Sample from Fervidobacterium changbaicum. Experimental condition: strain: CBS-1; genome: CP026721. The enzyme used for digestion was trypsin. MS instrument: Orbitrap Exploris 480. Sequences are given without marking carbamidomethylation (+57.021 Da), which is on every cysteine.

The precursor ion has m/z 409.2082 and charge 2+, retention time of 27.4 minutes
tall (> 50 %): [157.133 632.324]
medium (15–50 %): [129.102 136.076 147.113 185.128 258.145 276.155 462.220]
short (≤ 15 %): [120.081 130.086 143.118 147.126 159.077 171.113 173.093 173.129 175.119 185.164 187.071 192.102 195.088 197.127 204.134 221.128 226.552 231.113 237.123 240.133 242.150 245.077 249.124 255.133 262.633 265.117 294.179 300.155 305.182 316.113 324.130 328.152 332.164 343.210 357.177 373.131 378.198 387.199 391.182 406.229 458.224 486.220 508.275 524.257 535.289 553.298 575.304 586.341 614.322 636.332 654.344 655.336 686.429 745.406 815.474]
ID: YTFTTGK [high]
Calculated monoisotopic mass: 816.4018 Da; Error: +0.1 ppm; Backbone bonds with an ion: 6 of 6; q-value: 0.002; Protein: Ig-like domain (Group 3) (CBS1_04245, A0ABX5QRR5); Residues: 649-655; Termini: one end was not made by the enzyme; Residues whose order the peaks leave open: none
Peak identities: [(147.113, "y1"), (204.134, "y2"), (305.182, "y3"), (406.229, "y4"), (553.298, "y5"), (654.344, "y6"), (265.117, "b2"), (129.102, "y1-H2O"), (130.086, "y1-NH3"), (535.289, "y5-H2O"), (636.332, "y6-H2O"), (237.123, "a2"), (120.081, "immonium F"), (136.076, "immonium Y")]